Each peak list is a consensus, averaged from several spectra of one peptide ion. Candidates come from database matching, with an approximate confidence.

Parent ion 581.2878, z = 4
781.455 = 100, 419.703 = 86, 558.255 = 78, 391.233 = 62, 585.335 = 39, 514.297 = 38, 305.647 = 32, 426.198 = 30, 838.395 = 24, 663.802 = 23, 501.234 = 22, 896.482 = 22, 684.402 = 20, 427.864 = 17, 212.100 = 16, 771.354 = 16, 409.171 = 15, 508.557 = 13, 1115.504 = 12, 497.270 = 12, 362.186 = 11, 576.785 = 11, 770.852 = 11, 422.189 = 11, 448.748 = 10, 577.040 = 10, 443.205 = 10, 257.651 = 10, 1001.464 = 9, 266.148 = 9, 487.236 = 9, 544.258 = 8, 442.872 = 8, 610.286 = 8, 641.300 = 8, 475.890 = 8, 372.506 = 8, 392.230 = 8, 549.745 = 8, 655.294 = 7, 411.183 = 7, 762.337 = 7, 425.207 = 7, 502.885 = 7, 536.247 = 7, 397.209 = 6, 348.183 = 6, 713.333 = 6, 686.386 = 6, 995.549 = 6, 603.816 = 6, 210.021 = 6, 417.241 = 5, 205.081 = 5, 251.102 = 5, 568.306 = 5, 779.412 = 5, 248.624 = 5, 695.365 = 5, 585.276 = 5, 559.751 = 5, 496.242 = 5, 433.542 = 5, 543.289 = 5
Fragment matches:
internal-NP: 212.10
b4 2+: 248.62
y4 2+: 257.65
b5 2+: 305.65
b6 2+: 362.19
b9 3+: 372.51
y7 2+: 391.23
a3: 397.21
y3: 417.24
b7 2+: 419.70
b3: 425.21
internal-NPN(deam)V: 426.20
b11 3+: 443.21
y8 2+: 448.75
b4: 496.24
y4-NH3: 497.27
b8 2+: 501.23
y4: 514.30
b9-NH3 2+: 549.75
b9 2+: 558.26
y5-NH3: 568.31
precursor-H2O 4+: 576.79
precursor-H2O 4+ isotope: 577.04
y5: 585.34
b5: 610.29
b11-H2O 2+: 655.29
y6: 684.40
b13-H2O 2+: 762.34
y7: 781.46
b7: 838.40
y8: 896.48
y9: 995.55
b8: 1001.46
b9: 1115.50
Possible peptides:
1. RMHANLDYNPN(deam)VDPVAPLER	0.98
Formula: C100H156N30O32S
Intensity explained: 74%
Protein's organism: Zea mays
Order not shown by the fragments: R1-H3, P10-N11, L18-R20

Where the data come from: Organism(s): Zea mays. Fragmentation | CID.